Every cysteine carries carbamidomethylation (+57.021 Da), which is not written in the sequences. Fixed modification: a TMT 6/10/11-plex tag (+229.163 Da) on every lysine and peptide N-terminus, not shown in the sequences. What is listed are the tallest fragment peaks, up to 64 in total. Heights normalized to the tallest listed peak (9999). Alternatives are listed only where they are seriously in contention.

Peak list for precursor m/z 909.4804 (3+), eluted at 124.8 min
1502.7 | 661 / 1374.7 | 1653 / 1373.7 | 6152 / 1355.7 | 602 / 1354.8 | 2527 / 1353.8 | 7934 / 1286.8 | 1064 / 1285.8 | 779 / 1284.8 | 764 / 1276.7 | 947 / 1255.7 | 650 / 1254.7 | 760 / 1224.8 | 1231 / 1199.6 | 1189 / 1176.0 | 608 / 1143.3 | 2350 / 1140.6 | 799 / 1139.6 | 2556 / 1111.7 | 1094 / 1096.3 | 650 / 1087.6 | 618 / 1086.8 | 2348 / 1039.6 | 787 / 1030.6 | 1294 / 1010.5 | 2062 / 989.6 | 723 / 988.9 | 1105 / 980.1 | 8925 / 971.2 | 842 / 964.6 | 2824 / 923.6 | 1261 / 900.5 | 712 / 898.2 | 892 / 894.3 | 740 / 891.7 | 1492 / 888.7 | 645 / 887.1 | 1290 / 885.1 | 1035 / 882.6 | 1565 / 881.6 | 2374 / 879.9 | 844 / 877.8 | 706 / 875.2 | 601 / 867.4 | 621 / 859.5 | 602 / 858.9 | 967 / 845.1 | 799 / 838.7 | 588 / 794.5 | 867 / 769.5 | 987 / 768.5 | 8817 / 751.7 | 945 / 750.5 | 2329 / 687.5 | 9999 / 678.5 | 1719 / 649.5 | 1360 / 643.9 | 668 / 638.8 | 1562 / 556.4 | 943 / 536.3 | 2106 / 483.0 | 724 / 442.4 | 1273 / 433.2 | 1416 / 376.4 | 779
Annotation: 376.4 y1 | 536.3 y2 | 649.5 y3 | 750.5 y4 | 881.6 y5 | 1010.5 y6 | 1139.6 y7 | 1276.7 y8 | 638.8 y8^2+ | 1373.7 y9 | 687.5 y9^2+ | 1502.7 y10 | 980.1 y14^2+ | 1143.3 y17^2+ | 1199.6 y18^2+ | 442.4 b2 | 768.5 b5 | 433.2 b6^2+ | 964.6 b7 | 1111.7 b8 | 556.4 b8^2+ | 1224.8 b9 | 1353.8 b10 | 794.5 b12^2+ | 858.9 b13^2+ | 923.6 b14^2+ | 988.9 b15^2+ | 1039.6 b16^2+ | 1096.3 b17^2+ | 678.5 y9-18^2+ | 971.2 y14-18^2+ | 1030.6 b16-18^2+ | 769.5 b5 iso1 | 882.6 y5 iso1 | 1140.6 y7 iso1 | 1354.8 b10 iso1 | 1374.7 y9 iso1
Interpretation: VLPNDPVFLEPHEEMTLCK (99%)
PTMs: only the fixed ones
Formula: C117[13C]8H198N26[15N]2O35S2
Calculated mass: 2725.4225 Da
Precursor mass error: -1.1 ppm
Neutral mass: 2725.419 Da
Stretches of unproven order: P3-D5

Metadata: The biological material was derived from Homo sapiens. The protease used was trypsin. Measured on Orbitrap Fusion Lumos (CID). Fragment m/z values are accurate only to about 0.5.